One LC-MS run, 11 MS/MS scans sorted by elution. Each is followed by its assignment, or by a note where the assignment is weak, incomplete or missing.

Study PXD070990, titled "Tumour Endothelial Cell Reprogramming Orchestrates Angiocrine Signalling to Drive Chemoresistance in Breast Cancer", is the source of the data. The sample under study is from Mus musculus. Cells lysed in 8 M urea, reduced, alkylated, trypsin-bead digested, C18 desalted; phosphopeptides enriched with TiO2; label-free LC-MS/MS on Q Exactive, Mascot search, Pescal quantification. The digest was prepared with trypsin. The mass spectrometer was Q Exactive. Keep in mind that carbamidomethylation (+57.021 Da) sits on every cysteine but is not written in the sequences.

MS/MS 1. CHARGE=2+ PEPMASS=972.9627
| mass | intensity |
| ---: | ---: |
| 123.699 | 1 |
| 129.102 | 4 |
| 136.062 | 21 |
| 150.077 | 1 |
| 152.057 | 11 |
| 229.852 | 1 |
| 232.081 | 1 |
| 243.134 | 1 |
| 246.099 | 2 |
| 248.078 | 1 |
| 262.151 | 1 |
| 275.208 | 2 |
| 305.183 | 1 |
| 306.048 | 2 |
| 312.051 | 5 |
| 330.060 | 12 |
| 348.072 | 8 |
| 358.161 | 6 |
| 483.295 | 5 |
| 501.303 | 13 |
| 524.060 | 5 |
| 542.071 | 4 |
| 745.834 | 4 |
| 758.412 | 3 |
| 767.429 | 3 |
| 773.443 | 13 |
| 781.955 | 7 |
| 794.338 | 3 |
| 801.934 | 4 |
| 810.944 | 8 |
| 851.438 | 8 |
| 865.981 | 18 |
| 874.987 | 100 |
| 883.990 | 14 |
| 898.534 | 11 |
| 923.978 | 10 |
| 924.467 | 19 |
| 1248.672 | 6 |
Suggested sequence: ADS(ph)RES(ph)LKPATKPVASK (prob. 55%)
Ion assignments: 501.303 -> y5, 898.534 -> y9, 923.978 -> prec-H3PO4^2, 483.295 -> y5-H2O, 129.102 -> y1-H2O, 305.183 -> y3

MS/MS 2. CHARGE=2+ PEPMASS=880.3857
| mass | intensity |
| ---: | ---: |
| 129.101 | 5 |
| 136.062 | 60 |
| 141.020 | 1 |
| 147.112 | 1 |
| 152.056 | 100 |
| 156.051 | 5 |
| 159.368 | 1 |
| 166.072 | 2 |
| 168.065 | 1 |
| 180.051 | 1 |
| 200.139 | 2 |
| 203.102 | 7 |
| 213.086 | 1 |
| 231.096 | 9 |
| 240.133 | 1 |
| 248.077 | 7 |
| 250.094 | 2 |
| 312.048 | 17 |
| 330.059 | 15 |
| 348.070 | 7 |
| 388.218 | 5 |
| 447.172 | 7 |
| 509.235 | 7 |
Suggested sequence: TETDITTVEQSS(ph)PSGK (prob. 65%) or TETDITTVEQS(ph)SPSGK (prob. 15%)
Ion assignments, assuming the first: 231.096 -> b2, 447.172 -> b4, 203.102 -> a2, 388.218 -> y4, 129.101 -> y1-H2O, 213.086 -> b2-H2O, 147.112 -> y1

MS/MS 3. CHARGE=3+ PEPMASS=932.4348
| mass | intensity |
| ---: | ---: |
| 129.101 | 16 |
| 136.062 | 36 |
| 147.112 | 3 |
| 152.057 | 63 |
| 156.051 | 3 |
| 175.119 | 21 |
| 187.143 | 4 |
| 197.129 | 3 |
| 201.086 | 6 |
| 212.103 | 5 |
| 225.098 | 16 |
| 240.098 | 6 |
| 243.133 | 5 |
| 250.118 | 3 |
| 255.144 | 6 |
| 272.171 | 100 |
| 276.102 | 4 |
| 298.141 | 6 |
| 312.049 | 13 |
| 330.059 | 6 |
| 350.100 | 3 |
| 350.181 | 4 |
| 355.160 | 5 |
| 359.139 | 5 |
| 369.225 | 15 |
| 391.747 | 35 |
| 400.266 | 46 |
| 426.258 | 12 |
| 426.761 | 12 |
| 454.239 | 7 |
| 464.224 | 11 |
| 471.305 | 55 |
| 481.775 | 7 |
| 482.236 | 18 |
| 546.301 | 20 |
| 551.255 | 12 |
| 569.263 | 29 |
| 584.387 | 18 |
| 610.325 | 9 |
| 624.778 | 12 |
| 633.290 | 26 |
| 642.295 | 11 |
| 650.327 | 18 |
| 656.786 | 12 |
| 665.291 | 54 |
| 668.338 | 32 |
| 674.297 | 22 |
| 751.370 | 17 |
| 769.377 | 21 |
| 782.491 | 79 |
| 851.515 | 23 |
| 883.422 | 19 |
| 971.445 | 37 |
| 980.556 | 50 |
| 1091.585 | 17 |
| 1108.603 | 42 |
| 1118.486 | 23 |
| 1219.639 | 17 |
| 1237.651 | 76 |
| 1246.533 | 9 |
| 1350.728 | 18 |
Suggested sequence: SGISHSVTSDM(ox)QTIEQES(ph)PTLAKPR (prob. 99%)
Precursor error: -0.7 ppm; Explained intensity: 73%; Protein: ADP-ribosylation factor GTPase-activating protein 3 (Arfgap3, Q9D8S3)
Ion assignments: 272.171 -> y2, 782.491 -> y7, 1237.651 -> y11-H3PO4, 471.305 -> y4, 665.291 -> b13-H2O^2, 980.556 -> y9-H3PO4, 400.266 -> y3, 1108.603 -> y10-H3PO4, 971.445 -> b10, 391.747 -> y7^2, 668.338 -> b7, 569.263 -> b6, 851.515 -> y8-H3PO4, 1118.486 -> b11, 674.297 -> b13^2, 769.377 -> b8, 175.119 -> y1, 1350.728 -> y12-H3PO4, 584.387 -> y5, 650.327 -> b7-H2O, 482.236 -> b5, 751.370 -> b8-H2O, 225.098 -> int. SH, 426.761 -> y8-H3PO4^2 M+1, 426.258 -> y8-H3PO4^2, 551.255 -> b6-H2O, 464.224 -> b5-H2O, 1246.533 -> b12, 454.239 -> a5, 255.144 -> y2-NH3, 243.133 -> int. IE, 276.102 -> int. M(ox)Q, 350.100 -> int. SDM(ox)

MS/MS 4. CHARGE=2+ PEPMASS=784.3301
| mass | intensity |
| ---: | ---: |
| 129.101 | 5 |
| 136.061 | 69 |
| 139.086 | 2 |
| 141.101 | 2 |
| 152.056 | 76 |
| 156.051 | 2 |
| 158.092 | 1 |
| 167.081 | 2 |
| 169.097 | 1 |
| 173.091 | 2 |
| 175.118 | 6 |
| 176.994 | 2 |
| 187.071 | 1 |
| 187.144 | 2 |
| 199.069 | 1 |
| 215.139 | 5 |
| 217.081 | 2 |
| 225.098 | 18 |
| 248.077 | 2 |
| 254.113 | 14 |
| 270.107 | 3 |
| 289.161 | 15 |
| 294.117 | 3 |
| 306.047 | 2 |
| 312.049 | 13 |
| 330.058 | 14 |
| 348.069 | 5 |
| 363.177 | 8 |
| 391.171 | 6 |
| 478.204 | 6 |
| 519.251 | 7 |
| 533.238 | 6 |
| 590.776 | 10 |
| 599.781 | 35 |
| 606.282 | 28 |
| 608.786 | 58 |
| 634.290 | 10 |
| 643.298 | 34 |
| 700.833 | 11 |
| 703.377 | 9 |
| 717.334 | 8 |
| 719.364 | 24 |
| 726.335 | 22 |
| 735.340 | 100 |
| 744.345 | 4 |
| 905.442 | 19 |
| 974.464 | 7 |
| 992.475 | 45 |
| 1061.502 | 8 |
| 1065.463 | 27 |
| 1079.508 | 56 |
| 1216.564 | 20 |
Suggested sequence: S(ph)PSHSSWLSTEGGR (prob. 90%) or SPS(ph)HSSWLSTEGGR (prob. 5%)
Precursor error: -0.5 ppm; Explained intensity: 62%; Protein: Rab11 family-interacting protein 5 (Rab11fip5, Q8R361)
Ion assignments, assuming the first: 735.340 -> prec-H3PO4^2, 608.786 -> y11^2, 1079.508 -> y10, 992.475 -> y9, 599.781 -> y11-H2O^2, 643.298 -> y12-H2O^2, 606.282 -> y6, 719.364 -> y7, 1216.564 -> y11, 905.442 -> y8, 225.098 -> int. SH, 289.161 -> y3, 254.113 -> b3-H3PO4, 700.833 -> y13^2, 1061.502 -> y10-H2O, 519.251 -> y5, 974.464 -> y9-H2O, 391.171 -> b4-H3PO4, 175.118 -> y1, 478.204 -> b5-H3PO4, 167.081 -> b2-H3PO4, 187.071 -> int. EG, 158.092 -> y1-NH3

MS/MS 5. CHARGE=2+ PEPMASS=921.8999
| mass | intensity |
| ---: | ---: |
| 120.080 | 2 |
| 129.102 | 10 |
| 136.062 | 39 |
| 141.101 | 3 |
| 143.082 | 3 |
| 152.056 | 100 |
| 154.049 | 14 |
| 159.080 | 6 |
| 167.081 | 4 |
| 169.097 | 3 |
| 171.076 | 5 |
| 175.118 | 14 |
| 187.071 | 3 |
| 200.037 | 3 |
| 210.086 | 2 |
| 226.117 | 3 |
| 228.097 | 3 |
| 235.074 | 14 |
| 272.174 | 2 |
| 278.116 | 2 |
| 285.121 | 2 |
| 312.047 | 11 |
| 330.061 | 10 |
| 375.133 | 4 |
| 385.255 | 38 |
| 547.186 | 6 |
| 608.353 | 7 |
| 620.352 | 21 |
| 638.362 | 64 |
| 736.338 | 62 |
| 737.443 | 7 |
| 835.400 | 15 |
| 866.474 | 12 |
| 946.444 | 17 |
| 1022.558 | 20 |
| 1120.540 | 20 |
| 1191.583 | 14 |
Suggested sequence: SM(ox)GTGDSAGVEVPSS(ph)PLR (prob. 85%) or SM(ox)GTGDSAGVEVPS(ph)SPLR (prob. 5%)
Precursor error: -0.8 ppm; Explained intensity: 54%; Protein: Zinc finger C3HC-type protein 1 (Zc3hc1, Q80YV2)
Ion assignments, assuming the first: 638.362 -> y6-H3PO4, 736.338 -> y6, 385.255 -> y3, 1120.540 -> y10, 1022.558 -> y10-H3PO4, 946.444 -> y8-H2O, 835.400 -> y7, 1191.583 -> y11, 235.074 -> b2, 175.118 -> y1, 866.474 -> y8-H3PO4, 547.186 -> b6-H2O, 171.076 -> b2-CH4SO, 375.133 -> b4-H2O, 228.097 -> b3-CH4SO

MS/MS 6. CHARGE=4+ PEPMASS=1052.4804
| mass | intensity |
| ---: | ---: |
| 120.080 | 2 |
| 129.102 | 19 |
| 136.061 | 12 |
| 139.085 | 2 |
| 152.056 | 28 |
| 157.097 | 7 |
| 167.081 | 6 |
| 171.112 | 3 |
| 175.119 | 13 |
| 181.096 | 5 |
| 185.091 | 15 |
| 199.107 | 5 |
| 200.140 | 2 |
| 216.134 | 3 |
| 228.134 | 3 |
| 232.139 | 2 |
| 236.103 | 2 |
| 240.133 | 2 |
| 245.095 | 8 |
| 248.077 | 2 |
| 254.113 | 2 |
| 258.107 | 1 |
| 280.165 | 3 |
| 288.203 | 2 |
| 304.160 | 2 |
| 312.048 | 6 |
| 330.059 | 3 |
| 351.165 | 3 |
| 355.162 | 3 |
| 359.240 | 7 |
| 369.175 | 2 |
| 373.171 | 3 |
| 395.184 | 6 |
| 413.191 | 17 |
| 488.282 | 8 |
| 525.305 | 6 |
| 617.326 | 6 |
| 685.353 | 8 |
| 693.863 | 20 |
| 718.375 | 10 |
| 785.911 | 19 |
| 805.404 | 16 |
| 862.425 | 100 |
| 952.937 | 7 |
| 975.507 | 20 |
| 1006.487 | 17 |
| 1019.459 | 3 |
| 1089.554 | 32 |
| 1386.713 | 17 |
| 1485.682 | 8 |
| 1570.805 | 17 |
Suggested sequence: FQHPNTDM(ox)LQEKPSS(ph)PSPM(ox)PSSTPSPSLNLGSTEEAIR (prob. 30%) or FQHPNTDM(ox)LQEKPSSPS(ph)PM(ox)PSSTPSPSLNLGSTEEAIR (prob. 30%) or FQHPNTDM(ox)LQEKPSSPSPM(ox)PS(ph)STPSPSLNLGSTEEAIR (prob. 10%) or FQHPNTDM(ox)LQEKPS(ph)SPSPM(ox)PSSTPSPSLNLGSTEEAIR (prob. 10%)
Ion assignments, assuming the first: 862.425 -> y8, 1089.554 -> y10, 975.507 -> y9, 693.863 -> y13^2, 785.911 -> y15^2, 413.191 -> b3, 1570.805 -> y15, 1386.713 -> y13, 805.404 -> y7, 185.091 -> int. PS, 175.119 -> y1, 718.375 -> y6, 1485.682 -> b12, 488.282 -> y4, 685.353 -> y13-NH3^2, 245.095 -> int. PM(ox), 359.240 -> y3, 157.097 -> int. PS-CO, 395.184 -> b3-H2O, 525.305 -> int. PSLNL, 617.326 -> y5, 167.081 -> int. PS-H2O, 199.107 -> int. TP, 181.096 -> int. TP-H2O, 171.112 -> int. LG, 373.171 -> int. PSST, 228.134 -> int. LN, 369.175 -> int. PSPS, 120.080 -> immonium F, 200.140 -> int. LN-CO, 288.203 -> y2, 258.107 -> int. QE

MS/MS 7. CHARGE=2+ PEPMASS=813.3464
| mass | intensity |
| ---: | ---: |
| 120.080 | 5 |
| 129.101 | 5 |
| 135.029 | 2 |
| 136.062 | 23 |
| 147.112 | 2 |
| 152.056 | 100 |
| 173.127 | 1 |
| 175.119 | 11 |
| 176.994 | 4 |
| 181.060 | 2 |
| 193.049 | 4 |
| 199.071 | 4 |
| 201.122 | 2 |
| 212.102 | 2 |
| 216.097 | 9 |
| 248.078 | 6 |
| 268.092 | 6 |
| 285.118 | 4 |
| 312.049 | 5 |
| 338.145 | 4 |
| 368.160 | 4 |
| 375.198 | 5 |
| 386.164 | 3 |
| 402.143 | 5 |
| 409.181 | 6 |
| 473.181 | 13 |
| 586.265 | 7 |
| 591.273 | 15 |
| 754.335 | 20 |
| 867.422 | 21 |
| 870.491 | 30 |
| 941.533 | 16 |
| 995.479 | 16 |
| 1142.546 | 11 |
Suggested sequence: SQS(ph)TFQLYSEAER (prob. 90%) or SQST(ph)FQLYSEAER (prob. 5%)
Precursor error: +0.7 ppm; Explained intensity: 33%; Protein: Protein Shroom3 (Shroom3, Q9QXN0)
Ion assignments, assuming the first: 867.422 -> y7, 754.335 -> y6, 995.479 -> y8, 591.273 -> y5, 175.119 -> y1, 1142.546 -> y9, 216.097 -> b2, 120.080 -> immonium F, 375.198 -> y3, 285.118 -> b3-H3PO4, 199.071 -> b2-NH3, 386.164 -> b4-H3PO4

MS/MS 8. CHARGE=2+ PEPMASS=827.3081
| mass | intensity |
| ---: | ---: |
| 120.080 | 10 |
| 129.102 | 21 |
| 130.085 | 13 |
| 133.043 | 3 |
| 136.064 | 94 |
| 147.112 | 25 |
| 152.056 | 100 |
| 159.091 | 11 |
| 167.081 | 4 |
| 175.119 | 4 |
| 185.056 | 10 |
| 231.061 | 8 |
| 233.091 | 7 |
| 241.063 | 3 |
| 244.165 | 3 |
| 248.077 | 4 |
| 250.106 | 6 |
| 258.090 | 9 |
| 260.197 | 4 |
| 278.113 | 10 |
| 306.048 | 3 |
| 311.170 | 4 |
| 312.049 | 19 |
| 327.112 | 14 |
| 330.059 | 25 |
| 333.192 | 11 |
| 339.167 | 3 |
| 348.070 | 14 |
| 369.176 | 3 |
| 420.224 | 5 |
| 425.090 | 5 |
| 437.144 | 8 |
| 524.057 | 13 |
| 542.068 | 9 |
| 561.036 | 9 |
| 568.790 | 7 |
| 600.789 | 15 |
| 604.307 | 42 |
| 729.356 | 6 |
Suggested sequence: CPS(ph)PTM(ox)S(ph)LPSSWK (prob. 80%) or CPS(ph)PT(ph)M(ox)SLPSSWK (prob. 20%)
Protein: Synaptopodin (Synpo, Q8CC35)
Ion assignments, assuming the first: 604.307 -> y5, 147.112 -> y1, 129.102 -> y1-H2O, 327.112 -> b3-H3PO4, 130.085 -> y1-NH3, 333.192 -> y2, 159.091 -> immonium W, 258.090 -> b2, 420.224 -> y3, 425.090 -> b3, 133.043 -> a1

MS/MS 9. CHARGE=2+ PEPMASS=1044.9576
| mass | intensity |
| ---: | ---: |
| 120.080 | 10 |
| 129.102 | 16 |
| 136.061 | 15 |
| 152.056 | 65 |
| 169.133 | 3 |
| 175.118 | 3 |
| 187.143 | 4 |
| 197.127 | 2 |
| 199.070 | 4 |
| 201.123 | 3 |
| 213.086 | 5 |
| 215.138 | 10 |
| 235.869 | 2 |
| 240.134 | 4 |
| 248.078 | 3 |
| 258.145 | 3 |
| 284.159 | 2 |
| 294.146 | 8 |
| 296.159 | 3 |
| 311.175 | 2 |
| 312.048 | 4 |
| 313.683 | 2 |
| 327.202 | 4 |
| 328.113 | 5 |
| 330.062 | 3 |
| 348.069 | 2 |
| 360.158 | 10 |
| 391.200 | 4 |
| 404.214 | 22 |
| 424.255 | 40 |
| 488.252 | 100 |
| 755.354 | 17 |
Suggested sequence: TLS(ph)EENVYEDILDPPM(ox)K (prob. 75%) or T(ph)LSEENVYEDILDPPM(ox)K (prob. 10%)
Protein: DENN domain-containing protein 2A (Dennd2a, Q8C4S8)
Ion assignments, assuming the first: 488.252 -> y4, 424.255 -> y4-CH4SO, 755.354 -> b7-H3PO4, 129.102 -> y1-H2O, 215.138 -> b2, 294.146 -> y2, 187.143 -> a2, 391.200 -> y3, 327.202 -> y3-CH4SO, 284.159 -> b3-H3PO4, 197.127 -> b2-H2O

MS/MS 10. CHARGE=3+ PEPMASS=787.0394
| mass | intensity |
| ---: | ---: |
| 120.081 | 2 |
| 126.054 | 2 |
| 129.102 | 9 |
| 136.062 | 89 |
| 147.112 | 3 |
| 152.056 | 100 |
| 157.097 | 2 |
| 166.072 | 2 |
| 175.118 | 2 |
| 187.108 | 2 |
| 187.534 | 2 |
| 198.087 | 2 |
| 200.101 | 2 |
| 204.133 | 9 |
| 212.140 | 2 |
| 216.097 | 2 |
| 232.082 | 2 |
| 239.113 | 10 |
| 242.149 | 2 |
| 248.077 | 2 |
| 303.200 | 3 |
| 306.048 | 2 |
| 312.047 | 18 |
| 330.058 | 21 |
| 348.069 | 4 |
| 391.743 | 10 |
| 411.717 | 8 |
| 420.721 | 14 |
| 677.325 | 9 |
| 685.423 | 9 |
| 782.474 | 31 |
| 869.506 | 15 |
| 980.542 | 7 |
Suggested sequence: SDSSGGYTLS(ph)DVIQSPPSAGLLK (prob. 10%) or S(ph)DSSGGYTLSDVIQSPPSAGLLK (prob. 10%) or SDSS(ph)GGYTLSDVIQSPPSAGLLK (prob. 10%) or SDS(ph)SGGYTLSDVIQSPPSAGLLK (prob. 10%)
Ion assignments, assuming the first: 782.474 -> y8, 869.506 -> y9, 391.743 -> y8^2, 685.423 -> y7, 129.102 -> y1-H2O, 980.542 -> y10-NH3, 147.112 -> y1

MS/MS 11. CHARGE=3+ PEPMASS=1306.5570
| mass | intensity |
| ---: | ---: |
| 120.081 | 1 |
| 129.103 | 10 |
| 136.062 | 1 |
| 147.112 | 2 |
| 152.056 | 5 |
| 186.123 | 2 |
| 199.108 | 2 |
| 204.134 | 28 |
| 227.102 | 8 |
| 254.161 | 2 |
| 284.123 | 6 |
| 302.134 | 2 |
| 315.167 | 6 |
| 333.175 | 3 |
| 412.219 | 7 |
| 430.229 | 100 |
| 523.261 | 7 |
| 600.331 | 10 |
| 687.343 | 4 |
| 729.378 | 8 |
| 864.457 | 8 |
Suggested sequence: RPPGDVLETFNFLENADDS(ph)DEEENDM(ox)IEGIPEGK (prob. 80%) or RPPGDVLET(ph)FNFLENADDSDEEENDM(ox)IEGIPEGK (prob. 10%)
Protein: Striatin-3 (Strn3, Q9ERG2)
Ion assignments, assuming the first: 430.229 -> y4, 204.134 -> y2, 600.331 -> y6, 129.103 -> y1-H2O, 227.102 -> int. PE, 864.457 -> b8, 729.378 -> y7, 412.219 -> y4-H2O, 523.261 -> b5, 315.167 -> y3-H2O, 284.123 -> int. PEG, 687.343 -> b12^2, 333.175 -> y3, 186.123 -> y2-H2O, 199.108 -> int. PE-CO, 147.112 -> y1, 254.161 -> b2, 120.081 -> immonium F